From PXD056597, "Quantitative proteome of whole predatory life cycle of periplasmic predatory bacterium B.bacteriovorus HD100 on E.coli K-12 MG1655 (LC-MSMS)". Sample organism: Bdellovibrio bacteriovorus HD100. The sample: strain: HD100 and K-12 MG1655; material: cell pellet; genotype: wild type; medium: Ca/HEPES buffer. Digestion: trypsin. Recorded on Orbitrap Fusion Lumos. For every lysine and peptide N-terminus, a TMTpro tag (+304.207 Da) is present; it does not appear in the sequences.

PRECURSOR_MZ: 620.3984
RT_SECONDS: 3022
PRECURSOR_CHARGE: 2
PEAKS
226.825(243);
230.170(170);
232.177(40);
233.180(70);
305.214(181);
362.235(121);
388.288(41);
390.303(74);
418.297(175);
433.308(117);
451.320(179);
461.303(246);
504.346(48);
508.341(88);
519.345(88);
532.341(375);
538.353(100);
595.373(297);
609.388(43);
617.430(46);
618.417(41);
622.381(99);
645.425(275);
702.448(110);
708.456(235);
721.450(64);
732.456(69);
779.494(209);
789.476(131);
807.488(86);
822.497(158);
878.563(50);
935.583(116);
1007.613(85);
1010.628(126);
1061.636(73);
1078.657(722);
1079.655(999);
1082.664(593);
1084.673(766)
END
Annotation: 451.32 y1 | 538.35 y2 | 595.37 y3 | 708.46 y4 | 779.49 y5 | 878.56 y6 | 362.24 b1 | 461.30 b2 | 532.34 b3 | 645.43 b4 | 702.45 b5 | 789.48 b6 | 433.31 a2 | 504.35 a3 | 617.43 a4 | 305.21 tag ion
Best match: GVALGSK (confidence 0.95)
Elemental formula: C43[13C]14H100N10[15N]4O15 | Precursor mass error: -1.7 ppm | Cleavages seen: 6 of 6 | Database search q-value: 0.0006 | Precursor neutral mass: 1238.782 Da